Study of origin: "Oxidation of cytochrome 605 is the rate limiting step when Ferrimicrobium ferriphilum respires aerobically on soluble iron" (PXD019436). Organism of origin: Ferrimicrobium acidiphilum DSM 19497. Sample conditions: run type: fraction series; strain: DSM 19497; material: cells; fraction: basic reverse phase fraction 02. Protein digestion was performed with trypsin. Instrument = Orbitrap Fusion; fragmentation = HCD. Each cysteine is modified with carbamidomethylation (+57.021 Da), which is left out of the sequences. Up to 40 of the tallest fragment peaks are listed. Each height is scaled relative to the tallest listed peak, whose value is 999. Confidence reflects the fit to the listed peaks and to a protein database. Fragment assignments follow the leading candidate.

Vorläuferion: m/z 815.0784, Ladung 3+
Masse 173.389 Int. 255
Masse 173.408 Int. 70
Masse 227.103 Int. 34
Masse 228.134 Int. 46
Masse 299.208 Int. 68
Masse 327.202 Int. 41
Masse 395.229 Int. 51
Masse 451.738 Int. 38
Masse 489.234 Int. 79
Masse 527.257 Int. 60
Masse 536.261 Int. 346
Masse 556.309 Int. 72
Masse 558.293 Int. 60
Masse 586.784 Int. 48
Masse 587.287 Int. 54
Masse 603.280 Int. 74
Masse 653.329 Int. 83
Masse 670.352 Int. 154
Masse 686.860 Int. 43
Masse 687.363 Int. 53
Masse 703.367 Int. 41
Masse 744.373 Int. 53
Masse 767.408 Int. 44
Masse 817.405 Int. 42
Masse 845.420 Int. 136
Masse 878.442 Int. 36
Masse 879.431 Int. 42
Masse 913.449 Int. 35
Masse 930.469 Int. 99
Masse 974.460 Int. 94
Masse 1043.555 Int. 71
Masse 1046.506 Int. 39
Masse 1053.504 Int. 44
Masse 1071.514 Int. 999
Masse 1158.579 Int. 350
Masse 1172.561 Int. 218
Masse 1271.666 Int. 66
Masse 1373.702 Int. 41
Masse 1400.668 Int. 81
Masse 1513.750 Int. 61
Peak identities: y3 = 395.23, y4 = 558.29, y5 = 744.37, y6 = 845.42, y7 = 974.46, y8 = 1071.51, y8 2+ = 536.26, y9 = 1172.56, y9 2+ = 586.78, y11 = 1400.67, y12 = 1513.75, b3 = 228.13, b4 = 327.20, b6 = 556.31, b7 = 670.35, b8 = 767.41, b9 = 930.47, b10 = 1043.56, b11 = 1158.58, b12 = 1271.67, y8-H2O = 1053.50, y8-H2O 2+ = 527.26, y14-H2O 2+ = 878.44, b7-NH3 = 653.33, b9-NH3 = 913.45, a4 = 299.21, internal-PE = 227.10, internal-PYLN(deam) = 489.23, internal-PYLN(deam)LT = 703.37, y9 2+ 13C = 587.29
What it could be:
1. LGGVTQNPYLN(deam)LTPETWYFTK: 99%
Modified residues: deamidation on N11
Error: +1.1 ppm
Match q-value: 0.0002
Source protein: Periplasmic oligopeptide-binding protein (oppA, A0A0D8FXN5)
Protein positions: 606-626
Organism: Ferrimicrobium acidiphilum
Precursor neutral mass: 2442.213 Da
Order not fixed by the main ion series: L1-G3, T5-Q6, F19-K21